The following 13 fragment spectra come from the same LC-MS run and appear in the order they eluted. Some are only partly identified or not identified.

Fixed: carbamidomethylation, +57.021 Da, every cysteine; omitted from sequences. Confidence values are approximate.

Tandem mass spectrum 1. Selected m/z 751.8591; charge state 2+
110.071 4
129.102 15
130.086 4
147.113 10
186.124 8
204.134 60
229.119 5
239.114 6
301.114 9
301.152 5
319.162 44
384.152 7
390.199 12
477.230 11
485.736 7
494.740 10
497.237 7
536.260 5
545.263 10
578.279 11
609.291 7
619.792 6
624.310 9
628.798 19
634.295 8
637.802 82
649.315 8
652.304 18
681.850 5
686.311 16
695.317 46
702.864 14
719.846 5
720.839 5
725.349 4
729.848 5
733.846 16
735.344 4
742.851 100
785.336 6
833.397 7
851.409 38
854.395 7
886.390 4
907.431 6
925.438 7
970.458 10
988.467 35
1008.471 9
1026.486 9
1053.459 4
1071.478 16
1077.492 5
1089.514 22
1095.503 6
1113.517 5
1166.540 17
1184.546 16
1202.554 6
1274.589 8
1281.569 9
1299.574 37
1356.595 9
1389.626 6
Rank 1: DLDEGARPSSGVDGK
Posterior probability: 0.70
Also possible: DLDEGRAPSSGVDGK, 0.15
Fragment assignments, assuming the first:
mz,ion
129.102,y1-H2O
130.086,y1-NH3
147.113,y1
186.124,y2-H2O
204.134,y2
229.119,b2
301.152,y3-H2O
319.162,y3
545.263,y6-NH3
628.798,y13-H2O(2+)
637.802,y13(2+)
649.315,y7
742.851,parent-H2O(2+)
854.395,b8
1166.540,b12-H2O
1184.546,b12
1274.589,y13
1281.569,b13-H2O
1299.574,b13
1356.595,b14

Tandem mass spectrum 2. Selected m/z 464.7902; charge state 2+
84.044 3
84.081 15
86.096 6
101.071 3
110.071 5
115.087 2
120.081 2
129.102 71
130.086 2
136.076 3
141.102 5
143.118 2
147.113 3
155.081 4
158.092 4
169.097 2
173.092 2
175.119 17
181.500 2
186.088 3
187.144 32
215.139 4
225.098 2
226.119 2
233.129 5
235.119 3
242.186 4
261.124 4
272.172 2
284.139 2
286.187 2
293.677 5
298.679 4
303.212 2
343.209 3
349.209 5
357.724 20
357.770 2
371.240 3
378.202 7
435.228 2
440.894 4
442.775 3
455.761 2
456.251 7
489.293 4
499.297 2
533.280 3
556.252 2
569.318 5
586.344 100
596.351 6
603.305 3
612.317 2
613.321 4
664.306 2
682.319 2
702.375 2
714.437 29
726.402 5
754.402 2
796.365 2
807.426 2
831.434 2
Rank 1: TLKPWKR
Posterior probability: 0.99
Mods: none
Calculated mass: 927.5654 Da
Share of listed intensity explained: 55%
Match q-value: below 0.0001
Protein match: Alpha-carbonic anhydrase domain-containing protein (TGME49_297070, S8FBC4)
Protein positions: 174-180
Protein's organism: Toxoplasma gondii
Residues the ladder does not order: T1-L2
Fragment assignments:
mz,ion
84.081,imm(K-NH3)
86.096,imm(L/I)
158.092,y1-NH3
175.119,y1
187.144,a2
215.139,b2
242.186,LK internal
284.139,PW internal
286.187,y2-NH3
293.677,y4(2+)
303.212,y2
349.209,y5-NH3(2+)
357.724,y5(2+)
489.293,y3
569.318,y4-NH3
586.344,y4
714.437,y5
Further peaks fit a co-eluting peptide: QRPQDGNPQVPR [z=3] - y2 272.172, y3 371.240, y4 499.297, y5 596.351, b7 796.365

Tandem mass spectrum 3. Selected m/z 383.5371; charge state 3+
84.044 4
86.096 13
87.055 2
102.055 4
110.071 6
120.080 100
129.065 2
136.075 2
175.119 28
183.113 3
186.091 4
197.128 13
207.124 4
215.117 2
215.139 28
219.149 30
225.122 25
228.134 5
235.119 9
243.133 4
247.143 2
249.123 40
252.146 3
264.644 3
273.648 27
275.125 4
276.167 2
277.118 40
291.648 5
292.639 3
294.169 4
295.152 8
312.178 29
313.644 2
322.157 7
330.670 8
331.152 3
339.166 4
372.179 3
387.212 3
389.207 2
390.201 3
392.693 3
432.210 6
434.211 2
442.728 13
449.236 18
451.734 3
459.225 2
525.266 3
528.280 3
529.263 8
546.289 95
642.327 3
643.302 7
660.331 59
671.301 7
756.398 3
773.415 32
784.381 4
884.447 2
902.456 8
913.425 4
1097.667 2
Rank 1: VFEINPHHR
Posterior probability: 0.99
Mods: none
Calculated mass: 1147.5887 Da
Share of listed intensity explained: 89%
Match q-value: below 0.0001
Protein match: Heat shock protein 90, putative (TGME49_244560, A0A125YHZ8)
Protein positions: 728-736
Protein's organism: Toxoplasma gondii
Residues the ladder does not order: none
Fragment assignments:
mz,ion
84.044,imm(E-H2O)
86.096,imm(L/I)
87.055,imm(N)
102.055,imm(E)
110.071,imm(H)
120.080,imm(F)
175.119,y1
207.124,PH-CO internal
215.139,EI-CO internal
219.149,a2
225.122,y3(2+)
228.134,IN internal
235.119,PH internal
243.133,EI internal
247.143,b2
249.123,FE-CO internal
273.648,y4(2+)
275.125,HH internal
277.118,FE internal
294.169,y2-H2O
295.152,y2-NH3
312.178,y2
322.157,y5-NH3(2+)
330.670,y5(2+)
372.179,PHH internal
387.212,y6(2+)
390.201,FEI internal
432.210,y3-NH3
442.728,y7-H2O(2+)
449.236,y3
451.734,y7(2+)
525.266,y8(2+)
528.280,y4-H2O
529.263,y4-NH3
546.289,y4
643.302,y5-NH3
660.331,y5
773.415,y6
884.447,y7-H2O
902.456,y7

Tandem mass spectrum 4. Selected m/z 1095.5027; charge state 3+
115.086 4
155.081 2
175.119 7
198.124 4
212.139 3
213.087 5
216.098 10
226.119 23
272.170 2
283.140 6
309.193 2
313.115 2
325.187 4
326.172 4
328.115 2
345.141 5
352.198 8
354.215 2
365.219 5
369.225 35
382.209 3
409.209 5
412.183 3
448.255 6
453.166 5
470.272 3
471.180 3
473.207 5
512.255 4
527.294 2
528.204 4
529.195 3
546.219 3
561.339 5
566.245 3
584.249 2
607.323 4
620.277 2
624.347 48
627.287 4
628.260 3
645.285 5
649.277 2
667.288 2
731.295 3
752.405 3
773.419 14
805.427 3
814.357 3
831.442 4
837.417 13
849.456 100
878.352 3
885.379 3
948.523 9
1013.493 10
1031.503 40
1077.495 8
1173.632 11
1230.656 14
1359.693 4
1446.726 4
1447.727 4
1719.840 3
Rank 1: SQESNVDAGSGTSTNEGGGTSEGPQVPQSGIPPR
Posterior probability: 0.60
Fragment assignments:
mz,ion
175.119,y1
216.098,b2
272.170,y2
328.115,b3-NH3
345.141,b3
352.198,y3-NH3
369.225,y3
528.204,b5-H2O
546.219,b5
628.260,b6-NH3
645.285,b6

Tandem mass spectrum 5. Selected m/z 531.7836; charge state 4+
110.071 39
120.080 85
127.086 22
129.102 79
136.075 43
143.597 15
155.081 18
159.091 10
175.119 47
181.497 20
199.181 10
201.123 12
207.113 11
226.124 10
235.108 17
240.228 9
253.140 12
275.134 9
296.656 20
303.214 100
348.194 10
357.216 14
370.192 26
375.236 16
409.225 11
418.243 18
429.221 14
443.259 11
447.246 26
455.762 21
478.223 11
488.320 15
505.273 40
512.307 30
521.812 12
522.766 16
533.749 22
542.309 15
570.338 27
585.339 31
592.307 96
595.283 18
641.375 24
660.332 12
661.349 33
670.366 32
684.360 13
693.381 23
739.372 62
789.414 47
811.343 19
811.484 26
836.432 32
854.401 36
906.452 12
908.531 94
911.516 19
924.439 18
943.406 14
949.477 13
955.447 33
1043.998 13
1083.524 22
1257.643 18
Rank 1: KYAILHTTIQTDFSSDKR
Posterior probability: 0.99
Mods: none
Calculated mass: 2123.1011 Da
Share of listed intensity explained: 50%
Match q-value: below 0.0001
Protein match: Slc30a2 protein (TGME49_251630, S8EW32)
Protein positions: 884-901
Protein's organism: Toxoplasma gondii
Residues the ladder does not order: K1-Q10
Fragment assignments:
mz,ion
110.071,imm(H)
120.080,imm(F)
136.075,imm(Y)
143.597,y2-NH3(2+)
175.119,y1
207.113,YA-CO internal
235.108,YA internal
253.140,y4(2+)
296.656,y5(2+)
303.214,y2
348.194,YAI internal
370.192,y6(2+)
418.243,y3
455.762,b8-H2O(2+)
478.223,y8(2+)
505.273,y4
512.307,b9-H2O(2+)
533.749,y9-NH3(2+)
585.339,b10(2+)
592.307,y5
693.381,b12(2+)
739.372,y6
854.401,y7
955.447,y8

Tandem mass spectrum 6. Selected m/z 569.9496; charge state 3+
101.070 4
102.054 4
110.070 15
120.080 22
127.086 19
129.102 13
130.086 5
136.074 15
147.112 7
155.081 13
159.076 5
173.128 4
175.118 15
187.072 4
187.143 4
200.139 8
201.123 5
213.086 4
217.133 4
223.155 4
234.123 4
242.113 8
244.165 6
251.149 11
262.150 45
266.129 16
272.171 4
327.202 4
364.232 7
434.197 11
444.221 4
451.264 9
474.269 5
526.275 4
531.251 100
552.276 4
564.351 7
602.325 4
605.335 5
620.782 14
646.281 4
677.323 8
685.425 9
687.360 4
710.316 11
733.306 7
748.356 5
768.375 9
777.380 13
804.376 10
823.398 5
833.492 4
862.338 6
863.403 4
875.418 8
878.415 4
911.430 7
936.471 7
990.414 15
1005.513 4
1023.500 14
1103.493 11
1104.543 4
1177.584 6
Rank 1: GPSLLHLQESDPGDSR
Posterior probability: 0.99
Mods: none
Calculated mass: 1706.8224 Da
Share of listed intensity explained: 63%
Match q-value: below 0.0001
Protein match: RAP domain-containing protein (TGME49_270150, S8G9H8)
Protein positions: 1632-1647
Protein's organism: Toxoplasma gondii
Residues the ladder does not order: G1-P2, G13-D14
Fragment assignments:
mz,ion
101.070,imm(Q)
102.054,imm(E)
110.070,imm(H)
127.086,a2
155.081,b2
173.128,SL-CO internal
175.118,y1
201.123,SL internal
213.086,DP internal
223.155,LH-CO internal
242.113,b3
251.149,LH internal
262.150,y2
266.129,y5(2+)
364.232,LLH internal
434.197,y4
451.264,SLLH internal
531.251,y5
605.335,b6
620.782,y11(2+)
646.281,y6
677.323,y12(2+)
733.306,y7
768.375,y14-H2O(2+)
777.380,y14(2+)
862.338,y8
990.414,y9
1103.493,y10
1177.584,b11
Further peaks fit a co-eluting peptide: KAVVSTVFASDQVAER [z=3] - b2 200.139, y4 474.269, y5 602.325, b7 685.425, y8 875.418

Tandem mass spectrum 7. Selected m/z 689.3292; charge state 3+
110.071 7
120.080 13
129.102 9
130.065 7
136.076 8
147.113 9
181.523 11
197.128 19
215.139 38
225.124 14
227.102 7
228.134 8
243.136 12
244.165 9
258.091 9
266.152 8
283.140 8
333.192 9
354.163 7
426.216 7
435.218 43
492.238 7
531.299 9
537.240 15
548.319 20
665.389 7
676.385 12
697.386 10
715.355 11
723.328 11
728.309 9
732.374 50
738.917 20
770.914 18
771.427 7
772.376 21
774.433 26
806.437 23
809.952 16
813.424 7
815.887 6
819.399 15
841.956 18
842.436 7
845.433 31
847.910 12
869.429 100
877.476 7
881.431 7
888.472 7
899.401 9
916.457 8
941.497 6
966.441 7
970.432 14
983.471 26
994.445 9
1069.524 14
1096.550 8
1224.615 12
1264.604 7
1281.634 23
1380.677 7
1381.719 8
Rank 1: ELEGPCVGGALNPGSSAHWK
Posterior probability: 0.99
Mods: only the fixed ones
Calculated mass: 2064.9687 Da
Share of listed intensity explained: 50%
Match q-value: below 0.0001
Protein match: Transducin beta-like protein TBL1 (TBL1, A0A125YX34)
Protein positions: 346-365
Protein's organism: Toxoplasma gondii
Residues the ladder does not order: E1-L2, P5-V7, S15-H18
Fragment assignments:
mz,ion
110.071,imm(H)
129.102,y1-H2O
147.113,y1
215.139,a2
225.124,b2-H2O
228.134,LN internal
243.136,b2
258.091,PC internal
333.192,y2
354.163,b3-H2O
426.216,y8-H2O(2+)
435.218,y8(2+)
492.238,y9(2+)
537.240,PGSSAH internal
715.355,y6
772.376,y7
819.399,y16(2+)
847.910,y17(2+)
869.429,y8
899.401,b9
966.441,y9-NH3
970.432,b10
983.471,y9
1096.550,y10
1224.615,y12
1264.604,y13-NH3
1281.634,y13

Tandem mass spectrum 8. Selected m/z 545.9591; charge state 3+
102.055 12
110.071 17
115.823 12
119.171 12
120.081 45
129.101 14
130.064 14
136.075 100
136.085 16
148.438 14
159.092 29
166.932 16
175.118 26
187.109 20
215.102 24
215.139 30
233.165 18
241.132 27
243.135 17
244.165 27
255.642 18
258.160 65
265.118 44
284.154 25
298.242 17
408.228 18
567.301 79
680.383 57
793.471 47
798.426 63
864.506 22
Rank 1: WVDVGNTALLGPHTR
Posterior probability: 0.90
Mods: none
Calculated mass: 1634.8529 Da
Share of listed intensity explained: 45%
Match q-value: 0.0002
Protein match: Uncharacterized protein (TGME49_233430, S8EZ76)
Protein positions: 2986-3000
Protein's organism: Toxoplasma gondii
Residues the ladder does not order: W1-T7, P12-T14
Fragment assignments:
mz,ion
110.071,imm(H)
159.092,imm(W)
175.118,y1
187.109,VD-CO internal
215.102,VD internal
255.642,y4(2+)
258.160,a2
284.154,y5(2+)
567.301,y5
680.383,y6
793.471,y7
864.506,y8

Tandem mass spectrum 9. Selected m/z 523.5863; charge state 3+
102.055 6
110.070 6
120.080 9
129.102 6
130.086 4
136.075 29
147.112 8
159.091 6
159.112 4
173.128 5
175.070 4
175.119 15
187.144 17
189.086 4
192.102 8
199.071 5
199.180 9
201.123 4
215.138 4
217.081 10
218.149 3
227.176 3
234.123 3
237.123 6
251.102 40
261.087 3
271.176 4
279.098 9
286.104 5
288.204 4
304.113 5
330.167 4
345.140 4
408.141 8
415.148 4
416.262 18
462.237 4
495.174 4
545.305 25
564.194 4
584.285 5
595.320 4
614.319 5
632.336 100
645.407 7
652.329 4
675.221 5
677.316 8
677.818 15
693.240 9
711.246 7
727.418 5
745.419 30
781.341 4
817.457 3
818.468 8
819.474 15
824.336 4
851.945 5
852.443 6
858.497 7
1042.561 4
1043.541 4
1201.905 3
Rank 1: DYESSELLSEQLR
Posterior probability: 0.99
Mods: none
Calculated mass: 1567.7366 Da
Share of listed intensity explained: 68%
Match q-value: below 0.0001
Protein match: Glucose-6-phosphate 1-dehydrogenase (TGME49_294200, A0A125YWK7)
Protein positions: 211-223
Protein's organism: Toxoplasma gondii
Residues the ladder does not order: D1-Y2, S5-E6
Fragment assignments:
mz,ion
102.055,imm(E)
136.075,imm(Y)
173.128,LS-CO internal
175.070,SS internal
175.119,y1
189.086,ES-CO internal
199.071,ES-H2O internal
199.180,LL-CO internal
201.123,LS internal
217.081,ES internal
227.176,LL internal
251.102,a2
261.087,b2-H2O
271.176,y2-NH3
279.098,b2
286.104,ESS-H2O internal
288.204,y2
304.113,ESS internal
330.167,SEL internal
345.140,SEQ internal
408.141,b3
416.262,y3
495.174,b4
545.305,y4
564.194,b5-H2O
614.319,y5-H2O
632.336,y5
693.240,b6-H2O
711.246,b6
727.418,y6-H2O
745.419,y6
824.336,b7
858.497,y7

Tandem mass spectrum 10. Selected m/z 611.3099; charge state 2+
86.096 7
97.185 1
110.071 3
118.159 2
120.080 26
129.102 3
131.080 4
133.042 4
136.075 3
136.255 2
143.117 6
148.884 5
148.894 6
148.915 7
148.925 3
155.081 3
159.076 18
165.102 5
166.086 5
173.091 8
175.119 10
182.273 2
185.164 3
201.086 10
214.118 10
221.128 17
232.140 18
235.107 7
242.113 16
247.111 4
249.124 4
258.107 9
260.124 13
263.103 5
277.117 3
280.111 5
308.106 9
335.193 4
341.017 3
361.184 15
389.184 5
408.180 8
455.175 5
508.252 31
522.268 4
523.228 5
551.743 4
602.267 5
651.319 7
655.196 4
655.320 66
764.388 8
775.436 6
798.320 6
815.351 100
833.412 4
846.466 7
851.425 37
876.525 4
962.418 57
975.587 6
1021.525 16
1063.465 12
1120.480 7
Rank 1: AEGISLEAFER
Posterior probability: 0.99
Mods: none
Calculated mass: 1220.6037 Da
Share of listed intensity explained: 21%
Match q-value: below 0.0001
Protein match: RNA recognition motif-containing protein (TGME49_318690, S8GSA5)
Protein positions: 675-685
Protein's organism: Toxoplasma gondii
Residues the ladder does not order: A1-E2, A8-E10
Fragment assignments:
mz,ion
86.096,imm(L/I)
120.080,imm(F)
173.091,a2
175.119,y1
201.086,b2
258.107,b3
522.268,y4
651.319,y5
764.388,y6
833.412,y7-H2O
851.425,y7
1021.525,y9
Further peaks fit a co-eluting peptide: TGTFCFFEGR [z=2] - b2 159.076, y2 232.140, b3 260.124, y3 361.184, y4 508.252, y5 655.320, y6 815.351, y7 962.418, y8 1063.465, y9 1120.480

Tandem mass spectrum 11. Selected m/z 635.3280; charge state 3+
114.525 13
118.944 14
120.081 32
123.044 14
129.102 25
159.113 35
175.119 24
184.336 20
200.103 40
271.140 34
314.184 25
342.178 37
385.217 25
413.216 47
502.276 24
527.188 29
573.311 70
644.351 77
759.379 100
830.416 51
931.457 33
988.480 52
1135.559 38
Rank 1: AGAAAAIAATFGTADAAQQAR
Posterior probability: 0.99
Mods: none
Calculated mass: 1902.9548 Da
Share of listed intensity explained: 83%
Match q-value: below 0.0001
Protein match: PHD-finger domain-containing protein (TGME49_241850, S8F497)
Protein positions: 2943-2963
Protein's organism: Toxoplasma gondii
Residues the ladder does not order: A1-A3, I7-T10, Q18-A20
Fragment assignments:
mz,ion
120.081,imm(F)
175.119,y1
200.103,b3
271.140,b4
314.184,a5
342.178,b5
385.217,a6
413.216,b6
502.276,y4
573.311,y5
644.351,y6
759.379,y7
830.416,y8
931.457,y9
988.480,y10
1135.559,y11

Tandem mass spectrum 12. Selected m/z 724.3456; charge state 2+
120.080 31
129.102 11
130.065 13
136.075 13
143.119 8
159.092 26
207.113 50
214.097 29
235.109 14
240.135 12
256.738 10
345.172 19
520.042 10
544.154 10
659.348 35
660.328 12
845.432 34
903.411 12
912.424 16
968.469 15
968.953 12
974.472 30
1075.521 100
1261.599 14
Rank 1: WWTEWGIENAR
Posterior probability: 0.90
Mods: none
Calculated mass: 1446.6680 Da
Share of listed intensity explained: 48%
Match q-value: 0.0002
Protein match: Uncharacterized protein (TGME49_276890, A0A125YIQ5)
Protein positions: 465-475
Protein's organism: Toxoplasma gondii
Residues the ladder does not order: G6-R11
Fragment assignments:
mz,ion
159.092,imm(W)
345.172,a2
659.348,y6
845.432,y7
974.472,y8
1075.521,y9
1261.599,y10

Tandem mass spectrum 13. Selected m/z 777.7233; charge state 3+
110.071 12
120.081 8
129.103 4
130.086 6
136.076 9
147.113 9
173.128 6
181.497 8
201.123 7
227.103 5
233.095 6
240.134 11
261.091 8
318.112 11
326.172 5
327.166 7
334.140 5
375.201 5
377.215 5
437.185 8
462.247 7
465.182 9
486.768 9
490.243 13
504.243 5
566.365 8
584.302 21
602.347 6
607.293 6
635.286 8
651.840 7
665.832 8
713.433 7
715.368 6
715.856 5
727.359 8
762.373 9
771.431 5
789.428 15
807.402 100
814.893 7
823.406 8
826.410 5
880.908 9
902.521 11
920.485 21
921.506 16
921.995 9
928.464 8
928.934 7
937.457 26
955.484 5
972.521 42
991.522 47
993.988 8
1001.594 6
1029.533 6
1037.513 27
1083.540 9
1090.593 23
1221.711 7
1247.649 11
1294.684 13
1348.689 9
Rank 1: GSLSLLDCHTFQPLCEINVK
Posterior probability: 0.99
Mods: only the fixed ones
Calculated mass: 2330.1399 Da
Share of listed intensity explained: 35%
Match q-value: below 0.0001
Protein match: BING4CT (NUC141) domain-containing protein (TGME49_268640, A0A125YTZ0)
Protein positions: 167-186
Protein's organism: Toxoplasma gondii
Residues the ladder does not order: G1-L3, C8-H9, F11-Q12, P13-L14, E16-V19
Fragment assignments:
mz,ion
110.071,imm(H)
120.081,imm(F)
129.103,y1-H2O
130.086,y1-NH3
147.113,y1
240.134,b3-H2O
327.166,b4-H2O
486.768,y8(2+)
602.347,y5
607.293,b11-H2O(2+)
665.832,y11-H2O(2+)
762.373,y6
814.893,y13-NH3(2+)
823.406,y13(2+)
880.908,y14(2+)
928.934,y15-NH3(2+)
937.457,y15(2+)
955.484,y8-NH3
972.521,y8
993.988,y16(2+)
1037.513,y17(2+)
1083.540,y9-NH3
1247.649,y10
1348.689,y11
Further peaks fit a co-eluting peptide: MEGFVAIPFADTTR [z=2] - b2 261.091, b3 318.112, y3 377.215, b4 465.182, b6 635.286, y7 807.402, y8 920.485, y9 991.522, y10 1090.593, y12 1294.684

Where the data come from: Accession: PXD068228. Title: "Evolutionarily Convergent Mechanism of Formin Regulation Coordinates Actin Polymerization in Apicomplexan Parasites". Sample: Toxoplasma gondii ME49. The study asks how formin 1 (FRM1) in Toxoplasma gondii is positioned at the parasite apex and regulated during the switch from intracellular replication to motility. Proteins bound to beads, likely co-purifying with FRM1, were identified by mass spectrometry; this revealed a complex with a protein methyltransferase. The sample: strain: ME49; extract: in-gel tryptic digest. Protease used: trypsin. The experiment used Orbitrap Eclipse as its mass spectrometer.